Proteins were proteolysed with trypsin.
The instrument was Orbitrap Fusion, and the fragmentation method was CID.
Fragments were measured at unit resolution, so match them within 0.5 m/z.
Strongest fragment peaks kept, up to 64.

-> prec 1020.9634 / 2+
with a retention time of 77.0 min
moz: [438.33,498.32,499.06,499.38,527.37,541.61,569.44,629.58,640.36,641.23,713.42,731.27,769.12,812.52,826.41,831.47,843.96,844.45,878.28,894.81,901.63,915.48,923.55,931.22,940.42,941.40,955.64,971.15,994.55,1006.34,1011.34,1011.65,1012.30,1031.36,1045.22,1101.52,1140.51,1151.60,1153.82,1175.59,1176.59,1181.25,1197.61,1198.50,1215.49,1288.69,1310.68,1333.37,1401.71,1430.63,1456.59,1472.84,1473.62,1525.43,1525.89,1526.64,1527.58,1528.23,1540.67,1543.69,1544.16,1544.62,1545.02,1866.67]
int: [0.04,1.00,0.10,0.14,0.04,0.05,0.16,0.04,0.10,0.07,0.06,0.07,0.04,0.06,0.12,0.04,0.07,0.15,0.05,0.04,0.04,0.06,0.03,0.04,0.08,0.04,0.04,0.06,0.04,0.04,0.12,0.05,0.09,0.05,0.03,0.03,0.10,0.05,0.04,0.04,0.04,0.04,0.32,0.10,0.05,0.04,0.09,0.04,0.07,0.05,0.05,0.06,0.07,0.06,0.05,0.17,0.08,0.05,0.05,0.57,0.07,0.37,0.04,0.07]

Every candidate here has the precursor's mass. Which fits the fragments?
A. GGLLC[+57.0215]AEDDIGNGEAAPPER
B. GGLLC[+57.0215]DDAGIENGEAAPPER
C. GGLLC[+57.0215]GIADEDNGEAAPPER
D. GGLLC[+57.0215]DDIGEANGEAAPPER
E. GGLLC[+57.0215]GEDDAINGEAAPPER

Option: D; peptide: GGLLC[+57.0215]DDIGEANGEAAPPER. Matching b and y ions: 15 for A, 16 for B, 13 for C, 21 for D and 14 for E.

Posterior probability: 0.99
Peak assignments: 498.32 y4 | 569.44 y5 | 640.36 y6 | 731.27 b7 | 826.41 y8 or b8-H2O | 844.45 b8 | 940.42 y9 | 941.40 y9 13C | 994.55 y10-NH3 | 1011.65 y10 | 1101.52 b11 | 1140.51 y11 | 1197.61 y12 | 1215.49 b12 | 1310.68 y13 | 1401.71 b14 | 1526.64 b16-NH3 | 1527.58 b16-NH3 13C | 1540.67 y15 | 1543.69 b16